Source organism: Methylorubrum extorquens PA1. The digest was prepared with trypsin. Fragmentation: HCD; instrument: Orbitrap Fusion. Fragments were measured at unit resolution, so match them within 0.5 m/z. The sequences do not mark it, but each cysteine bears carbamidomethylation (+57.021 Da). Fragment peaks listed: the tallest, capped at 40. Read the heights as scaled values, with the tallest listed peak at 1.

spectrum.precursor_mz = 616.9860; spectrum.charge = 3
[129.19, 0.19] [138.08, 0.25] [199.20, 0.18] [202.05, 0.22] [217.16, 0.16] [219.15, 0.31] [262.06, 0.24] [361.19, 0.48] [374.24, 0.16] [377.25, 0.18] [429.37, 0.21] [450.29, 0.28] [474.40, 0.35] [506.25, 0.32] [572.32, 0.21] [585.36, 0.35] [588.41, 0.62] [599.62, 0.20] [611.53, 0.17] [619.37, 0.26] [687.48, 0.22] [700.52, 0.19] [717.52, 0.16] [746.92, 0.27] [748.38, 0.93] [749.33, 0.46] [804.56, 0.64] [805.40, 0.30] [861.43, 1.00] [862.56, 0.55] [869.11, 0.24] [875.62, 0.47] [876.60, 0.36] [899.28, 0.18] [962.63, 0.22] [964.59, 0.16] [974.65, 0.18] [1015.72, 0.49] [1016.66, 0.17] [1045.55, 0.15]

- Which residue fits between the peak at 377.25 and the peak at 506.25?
  The gap equals 129.00 and corresponds to glutamate (E), which has a residue mass of 129.04.

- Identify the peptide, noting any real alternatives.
  - (-17.03)-QQHEIELIASENIVSR: high, 99%

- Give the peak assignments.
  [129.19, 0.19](?) [138.08, 0.25](?) [199.20, 0.18](?) [202.05, 0.22](?) [217.16, 0.16](?) [219.15, 0.31](?) [262.06, 0.24](y_2) [361.19, 0.48](y_3) [374.24, 0.16](?) [377.25, 0.18](b_3) [429.37, 0.21](y_8-H2O++) [450.29, 0.28](?) [474.40, 0.35](y_4) [506.25, 0.32](b_4) [572.32, 0.21](?) [585.36, 0.35](?) [588.41, 0.62](y_5) [599.62, 0.20](?) [611.53, 0.17](?) [619.37, 0.26](b_5) [687.48, 0.22](?) [700.52, 0.19](?) [717.52, 0.16](y_6) [746.92, 0.27](?) [748.38, 0.93](b_6) [749.33, 0.46](b_6 isotope) [804.56, 0.64](y_7) [805.40, 0.30](?) [861.43, 1.00](b_7) [862.56, 0.55](b_7 isotope) [869.11, 0.24](?) [875.62, 0.47](y_8) [876.60, 0.36](?) [899.28, 0.18](?) [962.63, 0.22](?) [964.59, 0.16](?) [974.65, 0.18](b_8) [1015.72, 0.49](?) [1016.66, 0.17](?) [1045.55, 0.15](b_9)

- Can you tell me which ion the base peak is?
  That peak, m/z 861.43, is b_7: the first 7 residues (QQHEIEL), charge 1+.